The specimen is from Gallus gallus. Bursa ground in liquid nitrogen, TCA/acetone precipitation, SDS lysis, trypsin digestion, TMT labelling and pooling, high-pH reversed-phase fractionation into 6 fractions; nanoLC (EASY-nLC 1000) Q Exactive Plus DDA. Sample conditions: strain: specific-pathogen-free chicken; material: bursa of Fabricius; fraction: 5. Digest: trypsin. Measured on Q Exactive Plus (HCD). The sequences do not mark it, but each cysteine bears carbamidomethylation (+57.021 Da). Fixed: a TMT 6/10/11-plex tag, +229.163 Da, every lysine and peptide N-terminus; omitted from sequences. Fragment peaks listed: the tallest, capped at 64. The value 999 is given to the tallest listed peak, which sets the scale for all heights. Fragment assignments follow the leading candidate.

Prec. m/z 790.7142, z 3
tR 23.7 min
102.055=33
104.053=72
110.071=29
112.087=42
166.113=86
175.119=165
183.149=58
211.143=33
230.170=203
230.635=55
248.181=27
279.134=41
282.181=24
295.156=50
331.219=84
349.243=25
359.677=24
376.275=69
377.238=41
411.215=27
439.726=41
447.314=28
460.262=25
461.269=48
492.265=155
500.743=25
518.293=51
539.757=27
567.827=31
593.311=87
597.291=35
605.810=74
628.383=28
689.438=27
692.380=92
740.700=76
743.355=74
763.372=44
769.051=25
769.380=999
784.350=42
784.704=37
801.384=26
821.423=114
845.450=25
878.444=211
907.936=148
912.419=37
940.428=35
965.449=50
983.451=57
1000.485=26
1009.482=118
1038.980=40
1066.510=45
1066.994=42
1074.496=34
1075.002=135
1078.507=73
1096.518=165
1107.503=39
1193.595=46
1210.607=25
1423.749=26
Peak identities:
| m/z | ion |
|---|---|
| 769.380 | parent-CH4SO+++ |
| 878.444 | b6 |
| 230.170 | cleaved tag |
| 1096.518 | b8 |
| 175.119 | y1 |
| 492.265 | b2 |
| 1009.482 | b7 |
| 821.423 | b5 |
| 692.380 | b4 |
| 593.311 | b3 |
| 166.113 | y2++ |
| 331.219 | y2 |
| 1078.507 | b8-H2O |
| 104.053 | imm(M) |
| 230.635 | y3++ |
| 295.156 | y4++ |
| 112.087 | imm(R-NH3) |
| 377.238 | b1 |
| 784.704 | parent-H2O+++ |
| 102.055 | imm(E) |
| 1000.485 | y8-CH4SO |
| 801.384 | y6-CH4SO |
| 460.262 | y3 |
| 349.243 | a1 |
| 282.181 | int(PLA) |
| 359.677 | y5++ |
Peptide call: FDTVEGMSPLAQM[+15.9949]EEERR
Confidence: almost certain, 99%
Runners-up: none found
Modifications: oxidation on M13
Elemental formula: C96[13C]4H161N26[15N]O35S2
Monoisotopic mass: 2369.1194 Da
Precursor mass error: +0.6 ppm
Bonds covered: 13 of 17
Source protein: Septin-7 (SEPTIN7, A0A8V0Z8E7)
Location: 404-421
Order not shown by the fragments: P9-M13